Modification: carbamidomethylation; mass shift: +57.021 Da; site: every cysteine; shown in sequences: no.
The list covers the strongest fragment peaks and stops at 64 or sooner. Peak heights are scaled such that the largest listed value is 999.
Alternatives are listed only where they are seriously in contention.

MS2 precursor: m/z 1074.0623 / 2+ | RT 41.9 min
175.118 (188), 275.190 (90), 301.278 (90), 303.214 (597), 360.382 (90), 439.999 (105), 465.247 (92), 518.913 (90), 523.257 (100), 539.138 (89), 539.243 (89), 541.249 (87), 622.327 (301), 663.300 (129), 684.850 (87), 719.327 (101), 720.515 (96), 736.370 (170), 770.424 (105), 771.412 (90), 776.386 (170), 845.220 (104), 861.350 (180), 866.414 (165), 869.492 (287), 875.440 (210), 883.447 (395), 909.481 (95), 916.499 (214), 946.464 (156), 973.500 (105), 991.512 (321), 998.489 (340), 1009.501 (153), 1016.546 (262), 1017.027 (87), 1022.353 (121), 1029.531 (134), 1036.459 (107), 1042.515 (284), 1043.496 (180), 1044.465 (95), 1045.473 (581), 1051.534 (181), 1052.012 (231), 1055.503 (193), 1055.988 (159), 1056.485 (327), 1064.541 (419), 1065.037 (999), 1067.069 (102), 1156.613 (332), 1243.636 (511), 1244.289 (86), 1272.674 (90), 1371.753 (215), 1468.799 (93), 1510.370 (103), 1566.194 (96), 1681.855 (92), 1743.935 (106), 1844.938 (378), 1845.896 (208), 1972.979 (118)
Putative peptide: DAESFLLKSPIAPCSLDKR, 0.99
Chemical formula: C94H155N25O30S
Calculated mass: 2146.1092 Da
Error: +0.4 ppm
Matched intensity: 44%
Neutral mass: 2146.110 Da
Marked peaks: [(175.118, "y1+"), (303.214, "y2+"), (875.440, "y7+"), (946.464, "y8+"), (1156.613, "y10+"), (1243.636, "y11+"), (622.327, "y11++"), (1371.753, "y12+"), (916.499, "y16++"), (1016.546, "y18++"), (663.300, "b6+"), (776.386, "b7+"), (991.512, "b9+"), (1272.674, "b12+"), (1844.938, "b17+"), (1972.979, "b18+"), (1042.515, "y9-NH3+"), (973.500, "b9-H2O+"), (1065.037, "precursor-H2O++")]

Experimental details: Recorded for this sample: run type: standard. Fragment ions were generated by HCD. Sample: chemically synthesised peptides.